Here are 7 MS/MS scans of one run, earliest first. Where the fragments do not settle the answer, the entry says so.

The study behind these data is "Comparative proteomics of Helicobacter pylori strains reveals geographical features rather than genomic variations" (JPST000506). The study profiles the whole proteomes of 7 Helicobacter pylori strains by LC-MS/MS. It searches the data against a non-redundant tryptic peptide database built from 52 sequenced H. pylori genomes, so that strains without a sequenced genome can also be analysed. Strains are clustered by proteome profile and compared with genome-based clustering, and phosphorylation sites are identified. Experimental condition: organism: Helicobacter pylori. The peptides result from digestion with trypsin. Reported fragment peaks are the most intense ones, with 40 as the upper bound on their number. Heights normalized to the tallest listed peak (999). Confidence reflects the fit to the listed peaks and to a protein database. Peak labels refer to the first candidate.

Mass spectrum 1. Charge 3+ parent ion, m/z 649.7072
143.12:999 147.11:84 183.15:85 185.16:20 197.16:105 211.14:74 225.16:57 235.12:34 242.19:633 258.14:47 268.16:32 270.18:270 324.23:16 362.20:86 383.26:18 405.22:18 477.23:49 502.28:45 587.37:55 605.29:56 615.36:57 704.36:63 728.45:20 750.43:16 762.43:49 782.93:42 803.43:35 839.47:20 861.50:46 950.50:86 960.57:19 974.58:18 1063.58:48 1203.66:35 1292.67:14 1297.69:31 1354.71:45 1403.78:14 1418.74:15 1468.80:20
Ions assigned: a(1) at 143.12, y(1) at 147.11, internal-LP-CO at 183.15, internal-LP at 211.14, internal-PH at 235.12, a(2) at 242.19, y(2)-NH3 at 258.14, internal-PLG at 268.16, b(2) at 270.18, internal-LPL at 324.23, y(3) at 362.20, b(3) at 383.26, internal-LGPH at 405.22, y(4) at 477.23, internal-PLGPH at 502.28, y(5) at 605.29, internal-PLGPHL at 615.36, y(6) at 704.36, y(14)^2 at 782.93, y(7) at 803.43, y(15)^2 at 839.47, y(8) at 950.50, y(9) at 1063.58, y(11) at 1297.69, y(12) at 1354.71
Putative IDs:
1. [+57.0215]-IVLPLGPHLFVVQDSQK [70%]
2. none of these [30%]

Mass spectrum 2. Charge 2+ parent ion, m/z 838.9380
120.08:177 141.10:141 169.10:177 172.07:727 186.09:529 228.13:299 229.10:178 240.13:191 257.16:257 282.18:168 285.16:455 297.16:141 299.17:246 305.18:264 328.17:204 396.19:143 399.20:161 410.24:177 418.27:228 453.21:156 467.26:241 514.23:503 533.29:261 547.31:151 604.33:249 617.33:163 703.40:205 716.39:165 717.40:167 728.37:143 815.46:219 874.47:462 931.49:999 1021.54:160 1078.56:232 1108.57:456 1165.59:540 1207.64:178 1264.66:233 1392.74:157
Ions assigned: no ion series assigned
Putative IDs: no peptide assigned

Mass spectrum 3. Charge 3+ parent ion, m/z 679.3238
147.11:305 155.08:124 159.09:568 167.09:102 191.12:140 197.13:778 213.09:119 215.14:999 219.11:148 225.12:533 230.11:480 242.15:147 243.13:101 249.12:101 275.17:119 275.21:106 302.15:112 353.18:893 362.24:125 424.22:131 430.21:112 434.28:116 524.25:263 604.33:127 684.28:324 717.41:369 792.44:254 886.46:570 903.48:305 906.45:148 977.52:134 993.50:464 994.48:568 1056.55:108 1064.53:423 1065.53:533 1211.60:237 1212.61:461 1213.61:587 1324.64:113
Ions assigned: y(1) at 147.11, immonium W at 159.09, a(1) at 167.09, b(3)^2 at 213.09, internal-LGA at 242.15, y(3) at 275.17, b(4) at 524.25, y(6) at 604.33, b(5) at 684.28, y(7) at 717.41, y(8)-NH3 at 886.46, y(8) at 903.48
Putative IDs:
1. [+57.0215]-HTEVC[+57.0215]FNSTWLDTLGAK [50%]
2. H[+57.0215]TEVC[+57.0215]FNSTWLDTLGAK [20%]
3. none of these [30%]

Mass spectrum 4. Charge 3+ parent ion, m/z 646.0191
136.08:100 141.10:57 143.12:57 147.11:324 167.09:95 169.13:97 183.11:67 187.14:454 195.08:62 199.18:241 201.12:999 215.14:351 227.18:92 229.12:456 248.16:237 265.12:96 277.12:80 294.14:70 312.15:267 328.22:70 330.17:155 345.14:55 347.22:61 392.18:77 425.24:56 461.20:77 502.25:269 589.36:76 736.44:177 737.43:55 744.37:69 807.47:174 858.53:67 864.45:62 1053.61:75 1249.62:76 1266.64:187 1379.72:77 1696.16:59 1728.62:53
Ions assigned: y(1) at 147.11, internal-LT-CO at 187.14, internal-LI-CO at 199.18, a(2) at 201.12, internal-LT at 215.14, internal-LI at 227.18, b(2) at 229.12, b(3)-H2O at 312.15, internal-LTL at 328.22, b(3) at 330.17, internal-ENT at 345.14, b(4)-H2O at 425.24, y(5) at 589.36, y(6) at 736.44, y(7) at 807.47, y(11)-NH3 at 1249.62, y(11) at 1266.64, y(12) at 1379.72
Putative IDs:
1. DLTLIIDENTAFSNIKK isolated at M+1 [99%]
Monoisotopic mass: 1934.0361 Da | From protein: Phenylalanine--tRNA ligase beta subunit (pheT, A0AAD1DB74)

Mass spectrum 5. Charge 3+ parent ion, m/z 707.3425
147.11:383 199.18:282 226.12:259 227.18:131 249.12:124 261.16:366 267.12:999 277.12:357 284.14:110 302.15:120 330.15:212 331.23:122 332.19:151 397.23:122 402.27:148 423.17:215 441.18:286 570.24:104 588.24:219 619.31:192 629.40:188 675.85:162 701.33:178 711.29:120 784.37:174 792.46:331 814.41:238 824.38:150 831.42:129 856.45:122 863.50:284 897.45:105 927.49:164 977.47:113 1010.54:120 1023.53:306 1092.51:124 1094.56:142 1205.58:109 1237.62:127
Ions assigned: y(5)^2 at 267.12, b(11)-NH3^2 at 619.31, precursor-H2O^3 at 701.33, b(6) at 711.29, b(15)-NH3^2 at 814.41, b(7) at 824.38, b(11)-NH3 at 1237.62
Putative IDs:
1. HMQENAILIGFAFDGDADR [55%]
2. PREM[+15.9949]KETTSEQTANKPEK [15%]
3. none of these [30%]

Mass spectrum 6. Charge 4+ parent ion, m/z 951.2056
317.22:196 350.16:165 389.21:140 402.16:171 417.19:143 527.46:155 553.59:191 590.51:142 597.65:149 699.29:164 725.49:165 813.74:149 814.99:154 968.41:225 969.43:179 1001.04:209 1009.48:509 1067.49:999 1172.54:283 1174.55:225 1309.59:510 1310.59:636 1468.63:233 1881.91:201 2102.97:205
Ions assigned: y(3) at 317.22, internal-SENA at 402.16, b(13)^2 at 699.29, b(9) at 968.41, b(9) M+1 at 969.43, y(9) at 1009.48, b(10) at 1067.49, y(10) at 1172.54, y(11) at 1309.59, y(11) M+1 at 1310.59, b(14) at 1468.63
Putative IDs:
1. NGSWSHGELVSENALQISEGSPVLHYGQAC[+57.0215]FEGLK isolated at M+1 [60%]
2. none of these [40%]

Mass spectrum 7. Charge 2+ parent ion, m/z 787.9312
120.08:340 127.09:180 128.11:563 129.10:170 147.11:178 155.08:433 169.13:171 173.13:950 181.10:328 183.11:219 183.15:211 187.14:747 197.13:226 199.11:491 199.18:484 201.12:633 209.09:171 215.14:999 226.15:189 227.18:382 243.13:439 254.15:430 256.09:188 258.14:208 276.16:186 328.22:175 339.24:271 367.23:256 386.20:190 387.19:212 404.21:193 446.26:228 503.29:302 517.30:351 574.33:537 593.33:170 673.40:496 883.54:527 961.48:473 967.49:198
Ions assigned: no ion series assigned
Putative IDs: not identified